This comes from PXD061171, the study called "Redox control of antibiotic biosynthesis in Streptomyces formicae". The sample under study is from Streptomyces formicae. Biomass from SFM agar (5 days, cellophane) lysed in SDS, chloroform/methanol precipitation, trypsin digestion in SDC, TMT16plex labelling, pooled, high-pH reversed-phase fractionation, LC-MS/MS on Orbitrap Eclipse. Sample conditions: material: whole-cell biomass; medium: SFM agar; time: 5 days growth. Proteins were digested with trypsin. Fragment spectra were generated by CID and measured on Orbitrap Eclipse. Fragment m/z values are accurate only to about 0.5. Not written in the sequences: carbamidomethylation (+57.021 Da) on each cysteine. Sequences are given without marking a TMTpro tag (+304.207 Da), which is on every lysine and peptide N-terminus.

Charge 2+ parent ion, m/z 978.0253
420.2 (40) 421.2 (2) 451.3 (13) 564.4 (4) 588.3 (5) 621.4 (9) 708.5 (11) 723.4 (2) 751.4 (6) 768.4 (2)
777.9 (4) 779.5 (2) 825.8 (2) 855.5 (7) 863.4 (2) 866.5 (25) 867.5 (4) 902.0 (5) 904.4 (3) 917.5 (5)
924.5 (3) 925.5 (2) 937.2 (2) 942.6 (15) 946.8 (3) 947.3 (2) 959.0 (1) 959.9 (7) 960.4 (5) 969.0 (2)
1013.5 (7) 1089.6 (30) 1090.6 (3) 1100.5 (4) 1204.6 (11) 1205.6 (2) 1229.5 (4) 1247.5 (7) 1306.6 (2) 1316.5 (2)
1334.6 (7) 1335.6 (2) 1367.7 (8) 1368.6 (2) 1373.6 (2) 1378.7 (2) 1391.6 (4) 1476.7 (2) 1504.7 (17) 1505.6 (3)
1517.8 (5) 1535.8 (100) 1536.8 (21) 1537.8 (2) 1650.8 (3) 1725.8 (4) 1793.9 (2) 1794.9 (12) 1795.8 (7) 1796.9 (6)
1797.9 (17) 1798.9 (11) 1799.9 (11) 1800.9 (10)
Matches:
1) DPAYDFSFSGLK, high
Modified residues: only the fixed ones; Chemical formula: C79[13C]14H137N15[15N]4O26; Mass error: +1.4 ppm; Cleavages seen: 10 of 11; Protein: tRNA N6-adenosine threonylcarbamoyltransferase (tsaD, A0A291QDS9); Position in protein: 213-224; Residues whose order the peaks leave open: P2-A3
Annotation:
1535.8	y11
420.2	b1
1089.6	y7
866.5	b5
1536.8	y11 13C
1504.7	b11
942.6	y6
451.3	y1
1204.6	y8
708.5	y4
621.4	y3
1367.7	y9
855.5	y5
1247.5	b8
1334.6	b9
1013.5	b6
751.4	b4
1517.8	y11-18
588.3	b3
1100.5	b7
1229.5	b8-18
867.5	b5 13C
564.4	y2
1391.6	b10
1090.6	y7 13C
1505.6	b11 13C
924.5	y6-18
768.4	y11^2
1205.6	y8 13C
1373.6	b10-18
1368.6	y9 13C
1335.6	b9 13C
421.2	b1 13C